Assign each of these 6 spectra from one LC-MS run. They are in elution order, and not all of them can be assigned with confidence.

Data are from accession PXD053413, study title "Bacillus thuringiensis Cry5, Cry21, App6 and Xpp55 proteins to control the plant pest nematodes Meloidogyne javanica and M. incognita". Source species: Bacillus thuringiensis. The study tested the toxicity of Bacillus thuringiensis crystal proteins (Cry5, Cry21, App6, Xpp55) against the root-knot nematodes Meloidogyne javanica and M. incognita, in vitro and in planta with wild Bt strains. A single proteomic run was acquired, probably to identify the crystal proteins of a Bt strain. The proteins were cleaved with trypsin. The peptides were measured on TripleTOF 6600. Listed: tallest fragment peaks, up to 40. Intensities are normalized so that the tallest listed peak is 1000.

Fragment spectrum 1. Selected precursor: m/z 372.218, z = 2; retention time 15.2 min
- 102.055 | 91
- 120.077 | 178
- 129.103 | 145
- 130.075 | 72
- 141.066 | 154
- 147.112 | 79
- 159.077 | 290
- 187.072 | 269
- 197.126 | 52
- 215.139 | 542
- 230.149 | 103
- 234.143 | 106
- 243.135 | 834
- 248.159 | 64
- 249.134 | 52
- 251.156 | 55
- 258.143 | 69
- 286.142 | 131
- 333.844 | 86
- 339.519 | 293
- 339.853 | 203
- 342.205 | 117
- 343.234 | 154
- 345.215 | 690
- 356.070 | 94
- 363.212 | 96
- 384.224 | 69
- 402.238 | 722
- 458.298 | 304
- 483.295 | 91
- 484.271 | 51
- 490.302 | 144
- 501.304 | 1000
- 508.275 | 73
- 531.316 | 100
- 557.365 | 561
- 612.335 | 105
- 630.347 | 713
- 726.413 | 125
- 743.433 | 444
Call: LEVPASK
Est. probability: 0.80
Interpreted peaks: {"501.304": "y5", "243.135": "b2", "402.238": "y4", "630.347": "y6", "215.139": "a2", "743.433": "p", "159.077": "int. AS", "141.066": "int. AS-H2O", "129.103": "y1-H2O", "342.205": "b3", "234.143": "y2", "612.335": "y6-H2O", "363.212": "p-H2O 2+", "102.055": "imm(E)", "483.295": "y5-H2O", "147.112": "y1", "384.224": "y4-H2O", "251.156": "y5 2+", "484.271": "y5-NH3"}

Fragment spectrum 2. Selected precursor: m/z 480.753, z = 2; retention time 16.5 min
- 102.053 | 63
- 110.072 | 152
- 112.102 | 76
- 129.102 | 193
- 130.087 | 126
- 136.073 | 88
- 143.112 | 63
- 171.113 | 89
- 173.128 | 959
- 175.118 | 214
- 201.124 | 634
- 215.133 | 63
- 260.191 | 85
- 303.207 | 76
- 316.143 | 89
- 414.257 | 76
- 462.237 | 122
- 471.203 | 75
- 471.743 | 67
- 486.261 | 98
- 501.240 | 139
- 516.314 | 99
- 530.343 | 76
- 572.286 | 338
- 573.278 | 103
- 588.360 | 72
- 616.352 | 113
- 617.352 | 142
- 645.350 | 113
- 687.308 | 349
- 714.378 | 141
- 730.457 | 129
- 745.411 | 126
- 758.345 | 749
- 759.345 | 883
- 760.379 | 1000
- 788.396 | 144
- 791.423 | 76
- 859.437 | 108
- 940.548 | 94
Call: TVDEVIER
Est. probability: 0.90
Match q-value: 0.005
Interpreted peaks: {"760.379": "y6", "173.128": "a2", "201.124": "b2", "175.118": "y1", "645.350": "y5", "859.437": "y7", "516.314": "y4", "316.143": "b3", "471.743": "p-H2O 2+", "102.053": "imm(E)"}

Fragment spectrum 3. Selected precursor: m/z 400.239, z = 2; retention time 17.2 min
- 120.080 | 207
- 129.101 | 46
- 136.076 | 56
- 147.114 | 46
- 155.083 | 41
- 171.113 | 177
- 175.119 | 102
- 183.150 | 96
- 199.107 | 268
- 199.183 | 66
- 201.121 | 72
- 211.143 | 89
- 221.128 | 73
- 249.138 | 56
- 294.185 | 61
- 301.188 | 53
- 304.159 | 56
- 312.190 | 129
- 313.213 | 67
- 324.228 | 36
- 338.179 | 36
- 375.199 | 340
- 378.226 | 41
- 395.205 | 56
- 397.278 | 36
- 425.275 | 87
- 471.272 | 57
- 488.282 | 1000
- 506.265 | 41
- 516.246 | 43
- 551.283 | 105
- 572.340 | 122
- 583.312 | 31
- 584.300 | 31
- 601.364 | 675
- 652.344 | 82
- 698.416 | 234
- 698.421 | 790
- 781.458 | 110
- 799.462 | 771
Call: TPLLAER
Est. probability: 0.98
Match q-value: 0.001
Interpreted peaks: {"488.282": "y4", "698.421": "y6", "799.462": "p", "601.364": "y5", "375.199": "y3", "199.107": "b2", "171.113": "a2", "312.190": "b3", "175.119": "y1", "183.150": "int. PL-CO", "211.143": "int. PL", "425.275": "b4", "294.185": "b3-H2O", "304.159": "y2", "301.188": "y5 2+", "324.228": "int. PLL", "397.278": "a4"}

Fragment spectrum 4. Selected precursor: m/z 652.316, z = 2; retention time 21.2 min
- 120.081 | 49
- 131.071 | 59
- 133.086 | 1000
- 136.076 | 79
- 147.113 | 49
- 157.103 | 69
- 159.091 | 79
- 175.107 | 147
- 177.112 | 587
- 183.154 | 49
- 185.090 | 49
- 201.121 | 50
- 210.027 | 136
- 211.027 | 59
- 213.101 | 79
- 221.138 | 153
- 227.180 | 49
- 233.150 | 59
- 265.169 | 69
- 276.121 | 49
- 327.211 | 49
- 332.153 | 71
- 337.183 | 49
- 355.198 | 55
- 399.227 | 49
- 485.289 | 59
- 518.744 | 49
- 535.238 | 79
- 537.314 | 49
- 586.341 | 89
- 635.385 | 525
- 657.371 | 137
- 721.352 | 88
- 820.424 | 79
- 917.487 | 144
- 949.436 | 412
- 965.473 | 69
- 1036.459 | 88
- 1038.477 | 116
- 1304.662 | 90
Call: IGPSPMWMQTR
Est. probability: 0.50
Interpreted peaks: {"949.436": "y7", "721.352": "y5", "1036.459": "y8", "159.091": "imm(W)", "355.198": "b4", "337.183": "b4-H2O", "518.744": "y8 2+"}

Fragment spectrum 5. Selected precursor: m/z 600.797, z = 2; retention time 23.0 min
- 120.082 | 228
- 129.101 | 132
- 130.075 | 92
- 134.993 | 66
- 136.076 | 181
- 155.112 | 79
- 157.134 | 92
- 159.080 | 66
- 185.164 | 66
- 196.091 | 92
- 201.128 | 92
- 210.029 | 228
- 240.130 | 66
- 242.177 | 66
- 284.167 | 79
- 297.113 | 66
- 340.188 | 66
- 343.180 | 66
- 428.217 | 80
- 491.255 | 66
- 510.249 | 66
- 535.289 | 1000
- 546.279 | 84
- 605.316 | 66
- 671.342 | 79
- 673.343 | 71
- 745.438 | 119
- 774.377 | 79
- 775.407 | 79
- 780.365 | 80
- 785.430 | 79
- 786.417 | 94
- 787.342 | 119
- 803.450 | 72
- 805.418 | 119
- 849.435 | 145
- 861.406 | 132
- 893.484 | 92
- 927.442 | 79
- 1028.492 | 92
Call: unknown

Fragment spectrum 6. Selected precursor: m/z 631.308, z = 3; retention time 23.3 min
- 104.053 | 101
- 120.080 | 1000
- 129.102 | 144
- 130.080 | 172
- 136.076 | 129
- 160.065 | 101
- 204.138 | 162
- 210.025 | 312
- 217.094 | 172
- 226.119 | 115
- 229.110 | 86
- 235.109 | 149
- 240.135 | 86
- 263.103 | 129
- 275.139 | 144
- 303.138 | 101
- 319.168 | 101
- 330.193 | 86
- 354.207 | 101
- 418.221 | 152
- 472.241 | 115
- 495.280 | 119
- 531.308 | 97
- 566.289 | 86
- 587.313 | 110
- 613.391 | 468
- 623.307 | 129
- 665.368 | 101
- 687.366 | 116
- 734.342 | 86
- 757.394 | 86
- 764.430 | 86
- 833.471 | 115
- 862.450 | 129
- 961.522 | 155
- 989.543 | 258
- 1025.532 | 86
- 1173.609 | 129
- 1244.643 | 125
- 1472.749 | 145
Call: FDGTVEAFEDHLLVDGK
Est. probability: 0.85
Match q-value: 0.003
Interpreted peaks: {"120.080": "imm(F)", "204.138": "y2", "235.109": "a2", "129.102": "y1-H2O", "263.103": "b2", "531.308": "y5", "1025.532": "y9", "764.430": "y7-NH3"}